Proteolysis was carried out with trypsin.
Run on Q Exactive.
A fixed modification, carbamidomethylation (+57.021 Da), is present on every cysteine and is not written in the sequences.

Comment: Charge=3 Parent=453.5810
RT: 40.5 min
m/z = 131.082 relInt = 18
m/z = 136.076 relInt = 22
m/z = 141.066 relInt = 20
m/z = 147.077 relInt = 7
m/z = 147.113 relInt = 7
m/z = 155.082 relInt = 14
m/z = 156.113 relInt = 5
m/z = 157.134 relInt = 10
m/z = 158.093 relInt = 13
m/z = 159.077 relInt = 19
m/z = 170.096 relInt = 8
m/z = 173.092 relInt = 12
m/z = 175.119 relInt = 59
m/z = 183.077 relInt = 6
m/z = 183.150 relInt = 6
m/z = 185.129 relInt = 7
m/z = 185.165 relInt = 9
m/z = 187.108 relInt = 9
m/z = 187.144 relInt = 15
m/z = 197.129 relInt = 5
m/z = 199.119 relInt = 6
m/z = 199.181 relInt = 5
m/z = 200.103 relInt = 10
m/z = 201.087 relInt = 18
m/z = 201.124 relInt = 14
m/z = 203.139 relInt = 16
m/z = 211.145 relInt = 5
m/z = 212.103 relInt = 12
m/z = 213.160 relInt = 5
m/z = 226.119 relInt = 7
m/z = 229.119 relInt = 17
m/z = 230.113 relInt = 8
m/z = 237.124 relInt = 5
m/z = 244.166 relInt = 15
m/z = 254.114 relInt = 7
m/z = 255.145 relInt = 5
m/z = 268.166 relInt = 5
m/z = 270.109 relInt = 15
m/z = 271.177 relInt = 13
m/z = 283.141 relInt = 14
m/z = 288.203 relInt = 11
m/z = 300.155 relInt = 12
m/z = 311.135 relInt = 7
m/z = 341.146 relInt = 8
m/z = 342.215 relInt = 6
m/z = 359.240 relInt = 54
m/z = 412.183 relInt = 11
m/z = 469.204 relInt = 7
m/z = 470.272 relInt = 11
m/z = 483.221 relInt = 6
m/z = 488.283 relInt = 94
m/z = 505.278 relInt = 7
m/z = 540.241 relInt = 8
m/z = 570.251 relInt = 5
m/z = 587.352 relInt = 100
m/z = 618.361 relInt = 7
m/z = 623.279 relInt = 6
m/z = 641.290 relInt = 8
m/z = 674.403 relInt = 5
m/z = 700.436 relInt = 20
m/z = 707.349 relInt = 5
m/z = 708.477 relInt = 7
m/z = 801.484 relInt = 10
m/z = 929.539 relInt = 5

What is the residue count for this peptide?
14 residues long.

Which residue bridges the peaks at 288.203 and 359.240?
Here the gap is 71.037, a match for alanine (A) with its residue mass of 71.037.

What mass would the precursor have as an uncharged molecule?
Neutral mass: 1357.721 Da; formula: (m/z − 1.00728) × 3.

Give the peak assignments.
y1 +R (175.12), y2 +I (288.20), y3 +A (359.24), y4 +E (488.28), y5 +V (587.35), y6 +I (700.44), y7 +T (801.48), y9 +GA (929.54), b2 +GT (159.08), y1-NH3 (158.09), y2-NH3 (271.18), y3-NH3 (342.22), y4-H2O (470.27), b2-H2O (141.07), b3-H2O (270.11), b4-H2O (341.15), b5-H2O (412.18), b6-H2O (469.20), b7-H2O (540.24), b8-H2O (641.29), a2 (131.08), internal AT-H2O (155.08), internal AI-CO (157.13), internal AT (173.09), internal EA-H2O (183.08), internal AI (185.13), internal IV-CO (185.17), internal AAG (200.10), internal EA (201.09), internal VE-CO (201.12), internal GAT-H2O (212.10), internal IV (213.16), internal VE (229.12), internal GAT (230.11), internal VEA (300.16)

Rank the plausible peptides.
GTEAAGATIVEAIR
ID confidence: 99%
Not ruled out: none

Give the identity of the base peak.
The peak at m/z 587.352 is y5: the last 5 residues (VEAIR), charge 1+.

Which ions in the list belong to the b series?
b2.

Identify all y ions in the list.
y1, y2, y3, y4, y5, y6, y7 and y9.

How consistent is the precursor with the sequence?
Against the calculated m/z of 453.5807, the error is +0.8 ppm.